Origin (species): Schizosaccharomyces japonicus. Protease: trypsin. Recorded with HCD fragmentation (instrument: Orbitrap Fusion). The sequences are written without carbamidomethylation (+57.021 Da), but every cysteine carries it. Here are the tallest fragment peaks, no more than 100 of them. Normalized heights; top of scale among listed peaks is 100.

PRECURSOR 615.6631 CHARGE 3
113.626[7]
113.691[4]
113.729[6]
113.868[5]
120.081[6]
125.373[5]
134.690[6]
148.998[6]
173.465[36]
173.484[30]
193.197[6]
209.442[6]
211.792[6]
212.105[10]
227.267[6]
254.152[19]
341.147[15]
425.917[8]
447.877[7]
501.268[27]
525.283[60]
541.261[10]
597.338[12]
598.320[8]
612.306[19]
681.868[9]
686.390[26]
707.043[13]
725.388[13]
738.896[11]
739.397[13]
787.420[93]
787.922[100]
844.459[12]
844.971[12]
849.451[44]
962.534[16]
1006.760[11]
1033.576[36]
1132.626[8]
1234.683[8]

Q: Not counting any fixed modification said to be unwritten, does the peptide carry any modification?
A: None.

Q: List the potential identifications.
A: ASLPNETVAIYGKPQEK
ID confidence: near certain

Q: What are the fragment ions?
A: {"212.105": "int. PN", "254.152": "b(3)-H2O", "341.147": "int. PNE", "501.268": "y(4)", "525.283": "y(14) 3+", "612.306": "b(6)", "681.868": "y(12) 2+", "686.390": "y(6)", "738.896": "y(13) 2+", "739.397": "y(13) 2+ isotope", "787.420": "y(14) 2+", "787.922": "y(14) 2+ isotope", "849.451": "y(7)", "962.534": "y(8)", "1033.576": "y(9)", "1132.626": "y(10)"}